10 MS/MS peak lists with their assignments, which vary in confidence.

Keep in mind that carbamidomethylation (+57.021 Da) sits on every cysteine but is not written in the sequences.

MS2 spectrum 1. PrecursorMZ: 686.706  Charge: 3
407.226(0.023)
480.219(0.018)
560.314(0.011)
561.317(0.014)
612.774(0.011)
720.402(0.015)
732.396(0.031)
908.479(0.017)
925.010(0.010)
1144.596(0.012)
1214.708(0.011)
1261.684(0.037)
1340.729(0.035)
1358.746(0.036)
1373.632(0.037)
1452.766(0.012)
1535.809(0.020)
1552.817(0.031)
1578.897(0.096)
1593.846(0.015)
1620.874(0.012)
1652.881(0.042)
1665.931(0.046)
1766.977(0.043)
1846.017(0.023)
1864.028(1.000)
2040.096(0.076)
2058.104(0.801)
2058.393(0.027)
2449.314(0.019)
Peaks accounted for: y3+ at 407.226 | b5+ at 480.219 | b16+ at 1552.817 | y15+ at 1578.897 | y16+ at 1665.931 | y17+ at 1766.977 | y18-H2O+ at 1846.017 | y18+ at 1864.028 | precursor+ at 2058.104
Matches:
#1 GHPTSPPRPPGGSIITVYPK (0.90)
Mods: none | Elemental formula: C94H148N26O26 | Taxon: Mus musculus

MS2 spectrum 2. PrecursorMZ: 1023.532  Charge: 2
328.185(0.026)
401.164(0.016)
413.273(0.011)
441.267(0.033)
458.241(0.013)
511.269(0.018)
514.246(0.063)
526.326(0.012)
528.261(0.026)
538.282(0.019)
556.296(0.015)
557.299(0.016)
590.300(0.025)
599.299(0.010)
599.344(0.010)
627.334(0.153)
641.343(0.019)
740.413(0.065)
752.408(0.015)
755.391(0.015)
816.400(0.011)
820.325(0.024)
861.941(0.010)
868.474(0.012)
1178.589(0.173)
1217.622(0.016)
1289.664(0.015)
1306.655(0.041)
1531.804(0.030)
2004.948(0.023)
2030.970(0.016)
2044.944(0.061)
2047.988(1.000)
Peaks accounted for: a4+ at 413.273 | b4+ at 441.267 | b5-H2O+ at 538.282 | b5+ at 556.296 | b6+ at 627.334 | b7+ at 740.413 | y12+ at 1306.655
Matches:
#1 IIDVDALWLSRGSEDSAAK (0.60)

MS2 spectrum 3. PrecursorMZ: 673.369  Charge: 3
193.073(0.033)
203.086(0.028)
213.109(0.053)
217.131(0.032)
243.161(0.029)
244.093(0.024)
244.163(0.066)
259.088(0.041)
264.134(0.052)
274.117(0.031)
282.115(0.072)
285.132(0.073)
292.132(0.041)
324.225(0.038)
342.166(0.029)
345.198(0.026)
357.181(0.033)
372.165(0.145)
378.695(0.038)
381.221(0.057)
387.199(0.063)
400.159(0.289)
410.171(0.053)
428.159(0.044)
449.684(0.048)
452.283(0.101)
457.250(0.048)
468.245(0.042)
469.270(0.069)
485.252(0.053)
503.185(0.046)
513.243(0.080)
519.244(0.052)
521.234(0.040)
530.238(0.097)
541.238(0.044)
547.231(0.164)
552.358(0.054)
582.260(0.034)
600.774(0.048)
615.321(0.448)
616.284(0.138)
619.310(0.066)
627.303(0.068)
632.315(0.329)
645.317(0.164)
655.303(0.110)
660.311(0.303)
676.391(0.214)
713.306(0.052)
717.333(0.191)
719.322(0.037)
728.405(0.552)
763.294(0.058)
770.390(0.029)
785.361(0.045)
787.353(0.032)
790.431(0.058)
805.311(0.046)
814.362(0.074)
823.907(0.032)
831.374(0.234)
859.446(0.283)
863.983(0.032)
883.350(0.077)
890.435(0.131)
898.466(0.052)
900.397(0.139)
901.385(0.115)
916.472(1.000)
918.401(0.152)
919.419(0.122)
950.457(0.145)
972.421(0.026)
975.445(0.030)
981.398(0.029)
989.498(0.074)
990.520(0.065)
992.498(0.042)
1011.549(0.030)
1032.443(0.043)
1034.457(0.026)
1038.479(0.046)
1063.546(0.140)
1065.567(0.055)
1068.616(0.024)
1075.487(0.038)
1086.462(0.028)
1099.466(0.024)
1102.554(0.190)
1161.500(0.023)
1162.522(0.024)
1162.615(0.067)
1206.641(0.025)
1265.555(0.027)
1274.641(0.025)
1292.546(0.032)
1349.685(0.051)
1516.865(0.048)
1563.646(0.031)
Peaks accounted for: a2+ at 264.134 | b2-H2O+ at 274.117 | b2+ at 292.132 | b3-H2O+ at 387.199 | y6+ at 676.391 | y7+ at 790.431 | y15++ at 863.983 | y8+ at 950.457 | y9+ at 1063.546 | y10+ at 1162.615 | y13+ at 1516.865
Matches:
#1 QYIPLIQVICNPGLHPR (0.90)
Mods: only the fixed ones | Elemental formula: C92H148N26O23S | Taxon: Mus musculus

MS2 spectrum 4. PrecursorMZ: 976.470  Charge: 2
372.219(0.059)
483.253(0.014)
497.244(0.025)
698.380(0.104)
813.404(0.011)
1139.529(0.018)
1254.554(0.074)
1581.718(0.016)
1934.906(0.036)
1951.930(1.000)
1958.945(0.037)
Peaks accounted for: y3+ at 372.219 | y4-NH3+ at 483.253 | b4+ at 497.244 | y6+ at 698.380 | y7+ at 813.404 | b9+ at 1139.529 | b10+ at 1254.554 | precursor+ at 1951.930
Matches:
#1 RNPEPWEMVDPTQPQK (0.90)
Mods: none | Elemental formula: C85H130N24O27S | Taxon: Mus musculus

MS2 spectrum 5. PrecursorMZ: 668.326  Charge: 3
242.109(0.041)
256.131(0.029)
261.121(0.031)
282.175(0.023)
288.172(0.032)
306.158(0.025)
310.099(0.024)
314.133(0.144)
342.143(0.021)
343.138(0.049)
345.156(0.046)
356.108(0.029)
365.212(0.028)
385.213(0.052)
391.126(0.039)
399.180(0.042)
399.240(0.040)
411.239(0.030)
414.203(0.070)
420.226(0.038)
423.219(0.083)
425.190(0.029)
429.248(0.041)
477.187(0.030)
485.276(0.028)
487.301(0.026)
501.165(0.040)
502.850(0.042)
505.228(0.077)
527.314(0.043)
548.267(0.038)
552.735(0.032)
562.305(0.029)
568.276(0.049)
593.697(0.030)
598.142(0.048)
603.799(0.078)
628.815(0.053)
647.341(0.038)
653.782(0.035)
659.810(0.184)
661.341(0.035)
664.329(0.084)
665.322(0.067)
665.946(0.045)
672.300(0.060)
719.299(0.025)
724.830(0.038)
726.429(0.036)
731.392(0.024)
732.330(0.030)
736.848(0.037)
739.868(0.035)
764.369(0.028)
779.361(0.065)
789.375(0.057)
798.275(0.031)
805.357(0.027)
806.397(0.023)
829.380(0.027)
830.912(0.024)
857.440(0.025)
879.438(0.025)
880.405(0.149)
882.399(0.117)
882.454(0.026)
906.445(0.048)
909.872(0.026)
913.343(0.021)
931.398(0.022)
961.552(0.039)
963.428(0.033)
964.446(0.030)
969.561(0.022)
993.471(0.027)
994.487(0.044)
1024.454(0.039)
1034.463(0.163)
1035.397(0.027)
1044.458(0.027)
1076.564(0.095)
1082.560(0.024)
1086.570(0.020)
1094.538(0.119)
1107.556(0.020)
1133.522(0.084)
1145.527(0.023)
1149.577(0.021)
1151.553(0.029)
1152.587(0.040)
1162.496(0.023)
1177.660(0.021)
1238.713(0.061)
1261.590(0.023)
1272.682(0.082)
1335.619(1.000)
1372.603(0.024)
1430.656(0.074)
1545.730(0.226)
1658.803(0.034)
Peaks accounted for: b3+ at 345.156 | y4+ at 505.228 | b13-NH3++ at 659.810 | y13++ at 724.830 | y14-H2O++ at 764.369 | y6+ at 805.357 | y8+ at 963.428 | y9+ at 1034.463 | y10+ at 1133.522 | y13-H2O+ at 1430.656 | y14+ at 1545.730 | y15+ at 1658.803
Matches:
#1 VMNLPESVVAGTHYSQDR (0.90)
Mods: none | Elemental formula: C85H135N25O29S | Taxon: Mus musculus

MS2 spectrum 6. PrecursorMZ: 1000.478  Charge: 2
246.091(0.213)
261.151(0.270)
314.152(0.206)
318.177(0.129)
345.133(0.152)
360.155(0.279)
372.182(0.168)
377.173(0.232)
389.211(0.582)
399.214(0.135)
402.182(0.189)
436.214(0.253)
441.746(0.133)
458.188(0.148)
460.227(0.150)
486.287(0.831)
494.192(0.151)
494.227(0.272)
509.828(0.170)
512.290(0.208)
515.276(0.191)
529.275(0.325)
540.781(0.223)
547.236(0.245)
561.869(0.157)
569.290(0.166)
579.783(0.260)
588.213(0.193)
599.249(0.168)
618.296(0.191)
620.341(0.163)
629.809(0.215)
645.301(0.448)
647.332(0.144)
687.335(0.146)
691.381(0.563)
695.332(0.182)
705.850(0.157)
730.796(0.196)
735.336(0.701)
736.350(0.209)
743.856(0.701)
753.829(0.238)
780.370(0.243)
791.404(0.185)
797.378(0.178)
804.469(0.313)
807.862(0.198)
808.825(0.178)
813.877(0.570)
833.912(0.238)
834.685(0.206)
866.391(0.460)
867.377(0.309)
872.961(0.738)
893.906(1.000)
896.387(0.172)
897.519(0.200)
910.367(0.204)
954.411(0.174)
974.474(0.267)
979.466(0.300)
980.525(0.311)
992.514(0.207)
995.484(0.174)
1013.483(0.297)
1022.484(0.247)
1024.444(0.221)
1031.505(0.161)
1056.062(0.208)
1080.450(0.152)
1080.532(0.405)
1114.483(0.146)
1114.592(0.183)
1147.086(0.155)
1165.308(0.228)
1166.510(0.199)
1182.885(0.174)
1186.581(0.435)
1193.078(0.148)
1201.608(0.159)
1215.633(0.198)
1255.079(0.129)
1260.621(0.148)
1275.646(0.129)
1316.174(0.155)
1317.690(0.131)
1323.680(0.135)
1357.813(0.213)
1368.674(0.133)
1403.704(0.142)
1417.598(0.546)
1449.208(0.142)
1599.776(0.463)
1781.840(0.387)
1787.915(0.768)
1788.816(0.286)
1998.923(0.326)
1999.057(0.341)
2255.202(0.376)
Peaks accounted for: y2+ at 261.151 | b3-NH3+ at 360.155 | y3-NH3+ at 372.182 | b3+ at 377.173 | y3+ at 389.211 | y6+ at 735.336 | y7+ at 866.391 | y14++ at 893.906 | y8+ at 979.466
Matches:
#1 NVYPFDWVIMNTMQNK (0.90)
Mods: none | Elemental formula: C91H134N22O25S2 | Taxon: Mus musculus

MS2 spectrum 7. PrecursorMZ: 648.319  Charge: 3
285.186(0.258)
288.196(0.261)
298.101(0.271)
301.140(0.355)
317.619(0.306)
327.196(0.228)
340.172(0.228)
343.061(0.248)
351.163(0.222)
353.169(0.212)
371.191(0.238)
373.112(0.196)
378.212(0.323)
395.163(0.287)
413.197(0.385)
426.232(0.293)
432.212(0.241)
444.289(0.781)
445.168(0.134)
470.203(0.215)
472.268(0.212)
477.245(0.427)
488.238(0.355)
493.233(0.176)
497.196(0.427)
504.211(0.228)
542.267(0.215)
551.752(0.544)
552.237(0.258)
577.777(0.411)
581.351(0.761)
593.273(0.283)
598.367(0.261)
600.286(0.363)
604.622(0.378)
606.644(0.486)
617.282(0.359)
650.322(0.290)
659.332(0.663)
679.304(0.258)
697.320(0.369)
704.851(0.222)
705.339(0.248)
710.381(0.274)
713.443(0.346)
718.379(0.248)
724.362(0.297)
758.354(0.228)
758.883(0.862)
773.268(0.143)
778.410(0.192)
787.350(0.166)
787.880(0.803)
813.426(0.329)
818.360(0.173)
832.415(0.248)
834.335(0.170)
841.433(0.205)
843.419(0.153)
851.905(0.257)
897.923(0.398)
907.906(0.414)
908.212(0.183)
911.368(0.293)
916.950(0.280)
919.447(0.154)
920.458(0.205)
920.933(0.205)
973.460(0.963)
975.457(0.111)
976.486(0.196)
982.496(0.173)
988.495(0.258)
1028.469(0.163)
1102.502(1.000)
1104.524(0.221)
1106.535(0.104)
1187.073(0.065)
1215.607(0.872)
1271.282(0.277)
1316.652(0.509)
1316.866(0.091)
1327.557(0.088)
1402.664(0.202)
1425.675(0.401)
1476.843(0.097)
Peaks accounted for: y2+ at 288.196 | b3+ at 371.191 | y4+ at 444.289 | internal-TLEC at 504.211 | y9++ at 551.752 | y5+ at 581.351 | y11-NH3++ at 650.322 | y13++ at 758.354 | y7+ at 813.426 | b8+ at 841.433 | y8+ at 973.460 | y9+ at 1102.502 | y10+ at 1215.607 | y11+ at 1316.652
Matches:
#1 LQEGAQTLECTMHGVLR (0.99)
Mods: only the fixed ones | Elemental formula: C80H135N25O27S2 | Taxon: Mus musculus

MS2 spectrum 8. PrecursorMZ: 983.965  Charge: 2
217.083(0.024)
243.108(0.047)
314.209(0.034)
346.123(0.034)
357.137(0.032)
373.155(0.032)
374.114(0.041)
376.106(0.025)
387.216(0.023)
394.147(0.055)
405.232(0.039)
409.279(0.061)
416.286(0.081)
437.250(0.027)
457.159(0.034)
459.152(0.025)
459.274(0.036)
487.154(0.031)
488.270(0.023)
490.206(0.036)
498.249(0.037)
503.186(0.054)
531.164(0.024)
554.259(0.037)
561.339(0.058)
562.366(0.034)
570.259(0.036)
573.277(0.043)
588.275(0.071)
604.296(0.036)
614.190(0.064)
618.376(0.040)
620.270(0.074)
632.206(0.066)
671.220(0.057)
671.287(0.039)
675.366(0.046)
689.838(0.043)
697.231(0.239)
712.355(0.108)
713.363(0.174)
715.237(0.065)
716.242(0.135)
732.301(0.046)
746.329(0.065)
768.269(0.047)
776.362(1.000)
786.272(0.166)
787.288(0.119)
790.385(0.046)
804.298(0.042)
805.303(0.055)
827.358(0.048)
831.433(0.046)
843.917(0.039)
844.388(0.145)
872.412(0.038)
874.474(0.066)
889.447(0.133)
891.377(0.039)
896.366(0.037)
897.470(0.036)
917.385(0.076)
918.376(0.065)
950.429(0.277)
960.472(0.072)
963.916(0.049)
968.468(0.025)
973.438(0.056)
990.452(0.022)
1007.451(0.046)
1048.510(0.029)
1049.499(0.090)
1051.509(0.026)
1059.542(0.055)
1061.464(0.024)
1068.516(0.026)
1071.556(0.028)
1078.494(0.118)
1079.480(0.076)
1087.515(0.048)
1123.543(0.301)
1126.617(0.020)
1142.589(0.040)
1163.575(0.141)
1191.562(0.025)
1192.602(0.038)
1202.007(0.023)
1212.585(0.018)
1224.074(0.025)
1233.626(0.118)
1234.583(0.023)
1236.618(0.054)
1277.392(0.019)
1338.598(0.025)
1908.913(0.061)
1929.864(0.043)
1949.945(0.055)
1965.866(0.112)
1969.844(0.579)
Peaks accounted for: y6+ at 776.362 | b7-NH3+ at 827.358 | b7+ at 844.388 | y7-NH3+ at 872.412 | y7+ at 889.447 | y8+ at 960.472 | b8+ at 1007.451 | y9-CH4SO+ at 1059.542 | b9-NH3+ at 1061.464 | b9+ at 1078.494 | y9+ at 1123.543 | a10+ at 1163.575 | b10+ at 1191.562 | y10+ at 1236.618
Matches:
#1 VEMENQIYAIPEDIM[+15.9949]R (0.90)
Mods: oxidation on M15 | Elemental formula: C84H135N21O29S2 | Taxon: Mus musculus

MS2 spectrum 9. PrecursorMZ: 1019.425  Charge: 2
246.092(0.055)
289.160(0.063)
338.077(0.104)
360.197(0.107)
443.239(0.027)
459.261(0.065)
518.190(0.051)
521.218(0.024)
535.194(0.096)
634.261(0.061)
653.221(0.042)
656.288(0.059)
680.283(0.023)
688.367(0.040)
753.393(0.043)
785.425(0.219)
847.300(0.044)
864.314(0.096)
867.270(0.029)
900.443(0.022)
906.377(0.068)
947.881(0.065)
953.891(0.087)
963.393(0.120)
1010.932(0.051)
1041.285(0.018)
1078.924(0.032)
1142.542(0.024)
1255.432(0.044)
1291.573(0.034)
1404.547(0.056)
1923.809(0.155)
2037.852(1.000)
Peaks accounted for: y2+ at 289.160 | y3+ at 360.197 | y4+ at 459.261 | b4+ at 535.194 | b5+ at 634.261 | y6+ at 688.367 | y7+ at 785.425 | b7+ at 864.314 | y8+ at 900.443 | y16-NH3++ at 953.891
Matches:
#1 NPCYVDDNCDPQTVANR (0.99)
Mods: only the fixed ones | Elemental formula: C81H124N26O32S2

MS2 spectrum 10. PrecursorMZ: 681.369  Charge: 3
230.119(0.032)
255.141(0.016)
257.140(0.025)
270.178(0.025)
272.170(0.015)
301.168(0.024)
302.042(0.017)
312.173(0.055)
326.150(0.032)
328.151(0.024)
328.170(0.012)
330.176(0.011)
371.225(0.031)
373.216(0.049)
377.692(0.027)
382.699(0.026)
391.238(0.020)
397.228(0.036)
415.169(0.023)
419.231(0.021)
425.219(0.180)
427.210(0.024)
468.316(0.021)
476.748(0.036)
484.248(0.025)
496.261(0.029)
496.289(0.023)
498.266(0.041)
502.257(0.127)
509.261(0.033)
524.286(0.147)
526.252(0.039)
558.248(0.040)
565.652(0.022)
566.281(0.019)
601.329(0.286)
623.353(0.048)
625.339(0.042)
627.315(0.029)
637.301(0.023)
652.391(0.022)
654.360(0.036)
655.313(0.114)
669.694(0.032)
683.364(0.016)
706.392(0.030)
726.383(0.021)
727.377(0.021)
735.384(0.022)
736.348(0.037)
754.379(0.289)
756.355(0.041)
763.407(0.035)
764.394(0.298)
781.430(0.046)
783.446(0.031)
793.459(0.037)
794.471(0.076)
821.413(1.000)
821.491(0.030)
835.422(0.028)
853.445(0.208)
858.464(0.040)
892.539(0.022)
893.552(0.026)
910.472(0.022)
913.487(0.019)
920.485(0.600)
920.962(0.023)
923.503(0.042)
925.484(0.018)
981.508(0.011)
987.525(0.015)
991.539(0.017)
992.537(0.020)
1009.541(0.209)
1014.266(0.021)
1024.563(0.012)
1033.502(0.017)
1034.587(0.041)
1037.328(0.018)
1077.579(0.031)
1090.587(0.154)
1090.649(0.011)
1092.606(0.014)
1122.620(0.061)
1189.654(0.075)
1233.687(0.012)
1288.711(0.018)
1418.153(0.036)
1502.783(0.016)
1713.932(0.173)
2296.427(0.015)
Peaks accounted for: y2-NH3+ at 255.141 | y2+ at 272.170 | b8++ at 377.692 | y12++ at 601.329 | a7+ at 627.315 | b7-H2O+ at 637.301 | b7+ at 655.313 | y7+ at 726.383 | b8+ at 754.379 | y9+ at 920.485 | b20-H2O++ at 925.484 | y15+ at 1502.783
Matches:
#1 ARPAGSDVSPALPPPAASQPR (0.90)
Mods: none | Elemental formula: C88H144N28O28 | Taxon: Mus musculus

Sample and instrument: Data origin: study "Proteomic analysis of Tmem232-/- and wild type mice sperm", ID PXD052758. The sample is from Mus musculus. Protein digestion was performed with trypsin. Acquisition was done on timsTOF Pro. Processing: isotope clusters collapsed and converted to charge 1; other peaks left as measured.